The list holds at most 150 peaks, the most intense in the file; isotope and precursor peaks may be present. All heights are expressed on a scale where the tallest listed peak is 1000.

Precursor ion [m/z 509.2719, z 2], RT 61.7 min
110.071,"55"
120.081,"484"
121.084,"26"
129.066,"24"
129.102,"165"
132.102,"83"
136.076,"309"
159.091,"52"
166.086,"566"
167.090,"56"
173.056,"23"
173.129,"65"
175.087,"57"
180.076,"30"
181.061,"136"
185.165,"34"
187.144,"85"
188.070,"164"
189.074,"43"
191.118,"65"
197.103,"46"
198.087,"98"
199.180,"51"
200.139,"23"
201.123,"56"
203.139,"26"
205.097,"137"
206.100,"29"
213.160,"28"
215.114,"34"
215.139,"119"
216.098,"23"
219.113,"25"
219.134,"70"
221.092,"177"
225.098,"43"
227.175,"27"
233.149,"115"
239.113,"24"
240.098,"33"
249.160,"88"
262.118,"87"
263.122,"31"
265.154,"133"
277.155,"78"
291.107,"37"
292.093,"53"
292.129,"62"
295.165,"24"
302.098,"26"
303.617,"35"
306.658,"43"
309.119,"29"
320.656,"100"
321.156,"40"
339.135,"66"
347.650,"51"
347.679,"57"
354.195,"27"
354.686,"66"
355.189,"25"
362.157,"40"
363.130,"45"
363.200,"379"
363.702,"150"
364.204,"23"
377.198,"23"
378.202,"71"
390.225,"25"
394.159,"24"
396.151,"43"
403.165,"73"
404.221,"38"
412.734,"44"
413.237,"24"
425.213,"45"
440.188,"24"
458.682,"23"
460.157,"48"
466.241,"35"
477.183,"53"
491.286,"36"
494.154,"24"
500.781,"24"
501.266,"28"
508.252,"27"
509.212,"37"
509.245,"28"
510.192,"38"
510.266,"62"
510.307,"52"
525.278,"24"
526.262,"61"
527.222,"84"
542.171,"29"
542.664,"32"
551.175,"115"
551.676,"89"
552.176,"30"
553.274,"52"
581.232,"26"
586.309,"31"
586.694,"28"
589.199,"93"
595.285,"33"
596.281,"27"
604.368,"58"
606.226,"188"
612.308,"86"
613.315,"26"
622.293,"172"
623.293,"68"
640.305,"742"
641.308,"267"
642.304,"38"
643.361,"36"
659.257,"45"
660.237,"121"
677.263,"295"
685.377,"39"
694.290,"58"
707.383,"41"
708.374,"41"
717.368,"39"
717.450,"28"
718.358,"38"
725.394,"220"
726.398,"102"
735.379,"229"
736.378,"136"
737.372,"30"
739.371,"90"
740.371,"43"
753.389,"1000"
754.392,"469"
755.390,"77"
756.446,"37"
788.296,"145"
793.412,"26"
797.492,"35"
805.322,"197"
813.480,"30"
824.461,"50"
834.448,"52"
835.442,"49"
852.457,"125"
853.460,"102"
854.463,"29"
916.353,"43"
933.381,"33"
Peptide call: ISSHTNIVF
Estimated confidence: 99%
PTMs: none
Formula: C46H72N12O14
Share of listed intensity explained: 44%
Bonds covered: 6 of 8
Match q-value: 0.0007
Source protein: Lysosomal Pro-X carboxypeptidase (PRCP, P42785)
Position in protein: 416-424
Protein's organism: Homo sapiens
Observed mass: 1016.529 Da
Peak labels:
753.389: b7
640.305: b6
166.086: y1
120.081: F immonium
754.392: b7 isotope
641.308: b6 isotope
735.379: b7-H2O
725.394: a7
622.293: b6-H2O
736.378: b7-H2O isotope
265.154: y2
852.457: b8
726.398: a7 isotope
853.460: b8 isotope
320.656: b6++
612.308: a6
755.390: b7 2nd isotope
623.293: b6-H2O isotope
173.129: a2
526.262: b5
167.090: y1 isotope
201.123: b2
110.071: H immonium
834.448: b8-H2O
824.461: a8
425.213: b4
321.156: b6++ isotope
466.241: internal-HTNI
854.463: b8 2nd isotope
121.084: F immonium isotope
613.315: a6 isotope
440.188: internal-SHTN
377.198: b7++

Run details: Organism(s): Homo sapiens. A protease was not used on the sample before the peptides were measured. Data were collected with HCD fragmentation on Orbitrap Fusion Lumos.